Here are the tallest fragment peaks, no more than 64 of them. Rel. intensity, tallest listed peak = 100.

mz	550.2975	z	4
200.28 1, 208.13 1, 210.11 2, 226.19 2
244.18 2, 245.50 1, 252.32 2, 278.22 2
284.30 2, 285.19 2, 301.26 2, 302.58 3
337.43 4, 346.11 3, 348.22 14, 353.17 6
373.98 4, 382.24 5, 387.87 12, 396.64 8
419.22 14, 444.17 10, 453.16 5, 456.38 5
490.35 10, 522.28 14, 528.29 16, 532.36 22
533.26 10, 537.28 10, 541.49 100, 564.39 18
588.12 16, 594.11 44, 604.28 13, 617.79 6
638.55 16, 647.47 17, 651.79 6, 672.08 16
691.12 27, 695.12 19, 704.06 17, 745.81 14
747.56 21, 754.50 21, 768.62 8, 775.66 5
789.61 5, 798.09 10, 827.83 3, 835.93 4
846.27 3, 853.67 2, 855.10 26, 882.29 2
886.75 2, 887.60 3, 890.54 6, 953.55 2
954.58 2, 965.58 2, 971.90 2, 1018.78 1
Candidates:
1. RSGLNYTILHPGALTNAAGSGK (99%)
Mods: none; Monoisotopic mass: 2197.1604 Da; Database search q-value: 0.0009; Source protein: Uncharacterized protein (NWMN_2048, A0A0H3KI18); Location: 143-164; Neutral mass: 2197.161 Da
Matched peaks: 210.11 is y5^2, 244.18 is b2, 301.26 is b3, 302.58 is y7^2, 346.11 is b6^2, 348.22 is y4, 353.17 is y8^2, 396.64 is b7^2, 419.22 is y5, 453.16 is b8^2, 490.35 is y6, 522.28 is y12^2, 528.29 is b5, 532.36 is b15^3, 594.11 is b17^3, 604.28 is y7, 638.55 is y14-18^2, 647.47 is y14^2, 691.12 is b13^2, 695.12 is y15-18^2, 704.06 is y15^2, 747.56 is b14^2, 754.50 is y16^2, 798.09 is b15^2, 835.93 is y17^2, 855.10 is b16^2, 890.54 is b17^2

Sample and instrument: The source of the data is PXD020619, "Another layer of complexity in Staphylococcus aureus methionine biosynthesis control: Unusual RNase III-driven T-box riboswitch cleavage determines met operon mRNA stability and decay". The origin of the sample is Staphylococcus aureus subsp. aureus str. Newman. Sample conditions: strain: Newman; material: cells; medium: chemically defined medium without methionine; treatment: methionine addition after methionine deprivation; dose: 10 mM methionine. Digestion: trypsin. Fragment tolerance: 0.5 m/z.